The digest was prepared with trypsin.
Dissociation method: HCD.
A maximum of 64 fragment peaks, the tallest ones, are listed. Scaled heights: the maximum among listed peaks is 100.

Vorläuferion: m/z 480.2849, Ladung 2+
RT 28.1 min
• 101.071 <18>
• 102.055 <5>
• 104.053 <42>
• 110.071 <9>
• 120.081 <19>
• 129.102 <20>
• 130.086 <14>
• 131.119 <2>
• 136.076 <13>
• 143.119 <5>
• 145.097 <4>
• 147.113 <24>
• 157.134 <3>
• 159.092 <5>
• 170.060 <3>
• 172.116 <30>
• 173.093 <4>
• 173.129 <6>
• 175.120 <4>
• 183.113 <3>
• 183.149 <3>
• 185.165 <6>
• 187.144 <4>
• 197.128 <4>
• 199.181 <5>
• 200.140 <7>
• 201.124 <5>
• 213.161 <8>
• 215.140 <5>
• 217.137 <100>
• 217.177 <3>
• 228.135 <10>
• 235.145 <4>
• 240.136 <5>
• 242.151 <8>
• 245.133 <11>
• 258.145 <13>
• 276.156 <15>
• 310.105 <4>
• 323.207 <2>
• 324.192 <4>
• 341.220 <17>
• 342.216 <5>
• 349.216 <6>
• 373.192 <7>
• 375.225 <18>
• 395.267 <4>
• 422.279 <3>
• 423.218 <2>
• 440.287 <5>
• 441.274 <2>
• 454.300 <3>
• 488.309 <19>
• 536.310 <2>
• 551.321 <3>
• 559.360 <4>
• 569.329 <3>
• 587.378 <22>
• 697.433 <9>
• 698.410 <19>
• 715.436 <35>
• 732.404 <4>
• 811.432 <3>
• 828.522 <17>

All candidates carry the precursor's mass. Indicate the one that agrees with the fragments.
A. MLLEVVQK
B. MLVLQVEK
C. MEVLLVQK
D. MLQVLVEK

MLQVLVEK, option D.

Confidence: secure, 99%
Peak labels: 101.071: immonium Q | 102.055: immonium E | 104.053: immonium M | 129.102: y1-18 | 130.086: y1-17 | 147.113: y1 | 185.165: VL-28 internal | 200.140: QV-28 internal | 213.161: VL internal | 217.137: a2 | 228.135: QV internal | 242.151: LQ internal | 245.133: b2 | 258.145: y2-18 | 276.156: y2 | 341.220: LQV internal | 349.216: y6-18^2 | 373.192: b3 | 375.225: y3 | 440.287: QVLV internal | 441.274: VLVE internal | 454.300: LQVL internal | 488.309: y4 | 587.378: y5 | 698.410: y6-17 | 715.436: y6 | 828.522: y7